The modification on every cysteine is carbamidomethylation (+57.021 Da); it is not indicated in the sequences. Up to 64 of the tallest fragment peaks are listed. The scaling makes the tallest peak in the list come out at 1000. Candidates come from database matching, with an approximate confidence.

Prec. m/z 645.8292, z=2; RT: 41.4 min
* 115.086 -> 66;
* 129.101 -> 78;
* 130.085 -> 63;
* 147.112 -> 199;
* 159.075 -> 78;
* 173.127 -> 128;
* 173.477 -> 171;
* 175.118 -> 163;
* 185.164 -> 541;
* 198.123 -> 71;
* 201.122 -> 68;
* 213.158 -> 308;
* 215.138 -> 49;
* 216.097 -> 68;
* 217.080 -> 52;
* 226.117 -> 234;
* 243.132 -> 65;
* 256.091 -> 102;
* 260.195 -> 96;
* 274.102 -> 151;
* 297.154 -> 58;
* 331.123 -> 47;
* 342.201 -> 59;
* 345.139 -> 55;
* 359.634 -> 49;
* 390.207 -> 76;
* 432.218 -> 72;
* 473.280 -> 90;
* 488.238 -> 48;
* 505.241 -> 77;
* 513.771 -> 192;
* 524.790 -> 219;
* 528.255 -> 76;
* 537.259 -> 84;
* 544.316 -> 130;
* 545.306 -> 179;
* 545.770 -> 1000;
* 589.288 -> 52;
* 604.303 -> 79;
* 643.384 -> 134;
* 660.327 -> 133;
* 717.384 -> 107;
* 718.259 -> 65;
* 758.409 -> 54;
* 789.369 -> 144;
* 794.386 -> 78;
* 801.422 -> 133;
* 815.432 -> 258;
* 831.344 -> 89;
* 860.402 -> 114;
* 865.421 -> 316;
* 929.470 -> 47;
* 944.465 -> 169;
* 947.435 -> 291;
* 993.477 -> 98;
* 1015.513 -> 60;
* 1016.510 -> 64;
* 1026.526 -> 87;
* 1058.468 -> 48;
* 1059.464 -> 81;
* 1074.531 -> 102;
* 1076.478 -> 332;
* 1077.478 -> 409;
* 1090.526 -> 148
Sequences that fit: {"LSPQAM[+15.9949]NCIIK": 0.99}
PTMs: oxidation on M6; Molecular formula: C54H95N15O17S2; Theoretical neutral mass: 1289.6472 Da; Explained intensity: 33%; Bonds covered: 7 of 10; Observed mass: 1289.644 Da
Peak identities:
147.112 → y1
260.195 → y2
794.386 → y6
865.421 → y7
993.477 → y8
1090.526 → y9
545.770 → y9++
589.288 → y10++
201.122 → b2
129.101 → y1-H2O
130.085 → y1-NH3
801.422 → y7-CH4SO
1026.526 → y9-CH4SO
513.771 → y9-CH4SO++
537.259 → y9-NH3++
173.127 → a2
297.154 → int. PQA
718.259 → int. PQAM[+15.9949]NC
Another precursor seems to contribute: ASDAEGDVAALNR (2+, m/z 644.81): b2 159.075, y1 175.118, b3 274.102, b4 345.139, y4 473.280, y5 544.316, y6 643.384, y7 758.409, y8 815.432, y10 1015.513

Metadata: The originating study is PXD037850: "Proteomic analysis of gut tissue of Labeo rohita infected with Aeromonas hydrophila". The sample was obtained from Labeo rohita. The sample: material: intestine tissue; treatment: vehicle (PBS injection); time: 48 hours post infection. Enzyme: trypsin. Instrument used: Orbitrap Fusion. Fragmentation used: HCD.